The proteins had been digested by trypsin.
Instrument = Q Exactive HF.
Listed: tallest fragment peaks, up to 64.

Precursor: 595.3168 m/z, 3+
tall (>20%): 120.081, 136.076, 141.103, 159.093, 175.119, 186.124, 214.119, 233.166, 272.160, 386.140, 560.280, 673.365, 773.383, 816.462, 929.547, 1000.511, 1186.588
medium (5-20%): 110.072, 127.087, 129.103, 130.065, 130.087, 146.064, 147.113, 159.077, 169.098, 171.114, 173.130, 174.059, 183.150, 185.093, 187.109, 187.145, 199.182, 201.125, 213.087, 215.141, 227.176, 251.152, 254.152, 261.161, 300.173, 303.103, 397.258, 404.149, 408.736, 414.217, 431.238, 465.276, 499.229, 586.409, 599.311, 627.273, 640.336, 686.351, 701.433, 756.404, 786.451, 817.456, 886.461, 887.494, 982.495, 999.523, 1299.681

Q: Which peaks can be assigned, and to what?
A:
147.113,y1 +K
397.258,y3 +HL
599.311,y5 +SD
686.351,y6 +S
773.383,y7 +S
886.461,y8 +L
1000.511,y9 +N
1186.588,y10 +W
1299.681,y11 +L
214.119,b2 +NV
129.103,y1-H2O
130.087,y1-NH3
982.495,y9-H2O
186.124,a2
254.152,internal TGI-H2O
272.160,internal TGI
414.217,internal LWN
110.072,H immonium
159.093,W immonium

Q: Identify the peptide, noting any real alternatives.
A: NVTGILWNLSSSDHLK
Reliability: 99%

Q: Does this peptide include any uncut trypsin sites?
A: None.

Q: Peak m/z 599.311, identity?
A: Ion: y5. m/z: 599.311. Corresponds to the last 5 residues (SDHLK), charge 1+.